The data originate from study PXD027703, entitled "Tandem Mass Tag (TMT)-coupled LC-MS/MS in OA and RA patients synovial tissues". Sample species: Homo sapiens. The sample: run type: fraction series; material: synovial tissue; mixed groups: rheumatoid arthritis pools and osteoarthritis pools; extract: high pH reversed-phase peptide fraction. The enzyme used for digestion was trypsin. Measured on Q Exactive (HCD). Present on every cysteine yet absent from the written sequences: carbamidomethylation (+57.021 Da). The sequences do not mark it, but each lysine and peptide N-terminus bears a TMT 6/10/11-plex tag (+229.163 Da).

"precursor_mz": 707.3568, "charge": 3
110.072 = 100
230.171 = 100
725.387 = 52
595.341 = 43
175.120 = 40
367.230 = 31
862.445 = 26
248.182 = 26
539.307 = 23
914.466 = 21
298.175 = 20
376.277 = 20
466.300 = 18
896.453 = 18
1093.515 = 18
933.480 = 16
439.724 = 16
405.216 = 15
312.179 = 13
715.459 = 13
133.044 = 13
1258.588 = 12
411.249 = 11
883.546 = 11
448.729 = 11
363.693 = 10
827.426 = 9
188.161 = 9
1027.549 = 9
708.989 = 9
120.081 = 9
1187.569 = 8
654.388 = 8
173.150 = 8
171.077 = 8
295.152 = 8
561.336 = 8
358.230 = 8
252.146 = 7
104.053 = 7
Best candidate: HVEMTSLCAHWQVHR
Chance of being right: 0.99
Mods: only the fixed ones
Elemental formula: C89[13C]4H143N28[15N]O24S2
Bonds covered: 14 of 14
Order taken from the database: none
Labelled peaks: 104.053 is imm(M); 110.072 is imm(H); 133.044 is imm(C(cam)); 175.120 is y1+; 230.171 is intact tag; 295.152 is y2-NH3+; 298.175 is b3++; 312.179 is y2+; 363.693 is b4++; 367.230 is b1+; 405.216 is b5-H2O++; 411.249 is y3+; 448.729 is b6-H2O++; 466.300 is b2+; 539.307 is y4+; 595.341 is b3+; 725.387 is y5+; 827.426 is b5+; 862.445 is y6+; 896.453 is b6-H2O+; 914.466 is b6+; 933.480 is y7+; 1027.549 is b7+; 1093.515 is y8+; 1187.569 is b8+